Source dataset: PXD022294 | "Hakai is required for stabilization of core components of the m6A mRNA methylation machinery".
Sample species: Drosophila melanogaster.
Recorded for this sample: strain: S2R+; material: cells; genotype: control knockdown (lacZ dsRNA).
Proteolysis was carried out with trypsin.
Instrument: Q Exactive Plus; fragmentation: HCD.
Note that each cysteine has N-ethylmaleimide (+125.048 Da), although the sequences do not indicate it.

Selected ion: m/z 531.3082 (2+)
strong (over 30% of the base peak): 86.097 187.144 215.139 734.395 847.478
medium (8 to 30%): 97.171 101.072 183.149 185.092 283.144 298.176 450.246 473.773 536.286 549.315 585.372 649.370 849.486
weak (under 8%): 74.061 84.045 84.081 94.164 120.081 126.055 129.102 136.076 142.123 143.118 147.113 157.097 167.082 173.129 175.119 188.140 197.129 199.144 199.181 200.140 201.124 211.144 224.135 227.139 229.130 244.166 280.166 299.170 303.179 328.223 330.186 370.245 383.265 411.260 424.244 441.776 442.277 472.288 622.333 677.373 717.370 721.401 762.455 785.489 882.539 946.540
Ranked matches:
- TILGQVFGAR (0.99)
Modifications: none | Formula: C48H80N14O13 | Calculated monoisotopic mass: 1060.6029 Da | Precursor error: -1.0 ppm | Matched intensity: 60% | Bonds covered: 7 of 9 | Precursor neutral mass: 1060.602 Da | Order not shown by the fragments: T1-I2, G8-A9
Explained peaks: y1 at 175.119 | y3 at 303.179 | y4 at 450.246 | y5 at 549.315 | y6 at 677.373 | y7 at 734.395 | y8 at 847.478 | y8(2+) at 424.244 | b2 at 215.139 | b3 at 328.223 | y2-NH3 at 229.130 | y7-NH3 at 717.370 | b2-H2O at 197.129 | a1 at 74.061 | a2 at 187.144 | internal-LGQ at 299.170 | Q-NH3 immonium at 84.045 | L/I immonium at 86.097 | Q immonium at 101.072 | F immonium at 120.081
Further peaks fit a co-eluting peptide: LPSIITM(+15.99)LR (2+), giving b2 at 211.144 | b3 at 298.176 | b4 at 411.260 | y4 at 536.286 | y5 at 649.370 | y6 at 762.455 | y7 at 849.486 | y8 at 946.540